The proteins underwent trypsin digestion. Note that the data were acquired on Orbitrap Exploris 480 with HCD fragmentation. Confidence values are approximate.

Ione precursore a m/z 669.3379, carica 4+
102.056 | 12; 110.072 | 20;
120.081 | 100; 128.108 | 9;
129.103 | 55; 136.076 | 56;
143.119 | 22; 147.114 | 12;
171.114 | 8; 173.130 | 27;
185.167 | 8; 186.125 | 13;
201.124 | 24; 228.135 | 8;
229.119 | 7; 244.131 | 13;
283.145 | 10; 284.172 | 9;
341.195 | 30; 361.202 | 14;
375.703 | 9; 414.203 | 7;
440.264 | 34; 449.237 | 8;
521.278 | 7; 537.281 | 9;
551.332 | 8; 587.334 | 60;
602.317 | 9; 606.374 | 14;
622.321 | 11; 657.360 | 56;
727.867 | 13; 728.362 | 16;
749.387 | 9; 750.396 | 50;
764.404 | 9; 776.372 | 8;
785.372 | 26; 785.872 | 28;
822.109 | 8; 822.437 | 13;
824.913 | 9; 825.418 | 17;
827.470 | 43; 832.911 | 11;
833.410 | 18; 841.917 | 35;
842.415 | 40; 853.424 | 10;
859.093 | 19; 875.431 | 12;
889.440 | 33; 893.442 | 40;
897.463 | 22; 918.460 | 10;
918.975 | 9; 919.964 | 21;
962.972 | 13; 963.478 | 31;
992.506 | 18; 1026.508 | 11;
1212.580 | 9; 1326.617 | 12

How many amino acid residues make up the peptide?
24 residues in total.

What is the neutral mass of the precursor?
2673.322 Da, obtained as 4 × (m/z − 1.00728).

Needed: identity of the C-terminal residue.
K, lysine.

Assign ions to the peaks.
y1 +K at 147.114 | y2 +H at 284.172 | y3 +G at 341.195 | y4 +V at 440.264 | y5 +F at 587.334 | y6 +Y at 750.396 | y6++ at 375.703 | y7 +F at 897.463 | y7++ at 449.237 | y8 +E at 1026.508 | y10 +GE at 1212.580 | y11 +N at 1326.617 | y12++ +K at 727.867 | y13++ +D at 785.372 | y14++ +I at 841.917 | y16++ +GV at 919.964 | y17++ +S at 963.478 | y23+++ at 859.093 | b2 +VT at 201.124 | b6 at 602.317 | b7 +F at 749.387 | b9 +SG at 893.442 | b10 +V at 992.506 | b16++ at 824.913 | b17++ +E at 889.440 | b18++ +F at 962.972 | y1-H2O at 129.103 | y13-H2O++ at 776.372 | y14-H2O++ at 832.911 | y14-NH3++ at 833.410 | b9-H2O at 875.431 | a2 at 173.130 | int(GK) at 186.125 | int(ID) at 229.119 | int(KD) at 244.131 | E immonium at 102.056 | H immonium at 110.072 | F immonium at 120.081 | Y immonium at 136.076 | y12++ iso1 at 728.362 | y13++ iso1 at 785.872 | b16++ iso1 at 825.418 | y14++ iso1 at 842.415

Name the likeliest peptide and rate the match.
{"VTGKDTFSGVIDKNGEEFYFVGHK": "99%"}

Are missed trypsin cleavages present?
Missed sites: 2, after K4 and K13.

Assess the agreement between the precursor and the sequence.
Error in ppm: +5.6 (calculated m/z 669.3341).

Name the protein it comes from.
TIGR03067 domain-containing protein (C3Y92_03975, A0A4P6HH48, Solidesulfovibrio carbinolicus), residues 80 to 103.

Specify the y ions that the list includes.
y1, y2, y3, y4, y5, y6, y7, y8, y10, y11, y12, y13, y14, y16, y17 and y23.